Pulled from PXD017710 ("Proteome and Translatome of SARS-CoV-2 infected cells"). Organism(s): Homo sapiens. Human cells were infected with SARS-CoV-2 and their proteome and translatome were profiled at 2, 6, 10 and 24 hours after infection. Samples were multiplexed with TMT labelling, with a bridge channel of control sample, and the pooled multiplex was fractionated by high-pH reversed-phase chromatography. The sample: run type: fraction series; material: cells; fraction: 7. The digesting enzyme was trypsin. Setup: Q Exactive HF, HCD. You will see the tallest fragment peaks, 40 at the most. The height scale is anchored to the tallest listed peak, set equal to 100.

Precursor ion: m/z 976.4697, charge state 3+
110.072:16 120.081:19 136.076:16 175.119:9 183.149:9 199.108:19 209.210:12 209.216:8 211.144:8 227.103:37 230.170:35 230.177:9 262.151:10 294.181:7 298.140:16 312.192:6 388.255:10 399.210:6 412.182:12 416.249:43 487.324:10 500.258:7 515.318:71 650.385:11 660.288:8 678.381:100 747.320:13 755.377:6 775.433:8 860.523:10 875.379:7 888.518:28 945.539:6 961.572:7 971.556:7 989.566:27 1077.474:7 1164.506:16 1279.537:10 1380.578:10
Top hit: [+229.1629]-WVYPLTPEANFTDSTTQSC[+57.0215]THSR
Estimated probability: 99%
PTMs: a TMT 6/10/11-plex tag on the N-terminus and carbamidomethylation on C19
Chemical formula: C125[13C]4H192N33[15N]O42S
Explained intensity: 94%
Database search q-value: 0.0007
Protein: Translation initiation factor eIF2B subunit epsilon (EIF2B5, Q13144)
Residues: 317-339
Organism: Homo sapiens
Measured neutral mass: 2926.387 Da
Labelled peaks:
ion	m/z
imm. H	110.07
imm. F	120.08
imm. Y	136.08
y1+	175.12
internal-PL-CO	183.15
internal-TP	199.11
internal-PL	211.14
internal-PE	227.10
intact tag	230.17
y2+	262.15
internal-PLT-H2O	294.18
internal-PEA	298.14
internal-PLT	312.19
a1+	388.26
y3+	399.21
internal-PEAN	412.18
b1+	416.25
a2+	487.32
y4+	500.26
b2+	515.32
a3+	650.39
y5+	660.29
b3+	678.38
y6+	747.32
b4+	775.43
a5+	860.52
y7+	875.38
b5+	888.52
a6+	961.57
b6-H2O+	971.56
b6+	989.57
y9+	1077.47
y10+	1164.51
y11+	1279.54
y12+	1380.58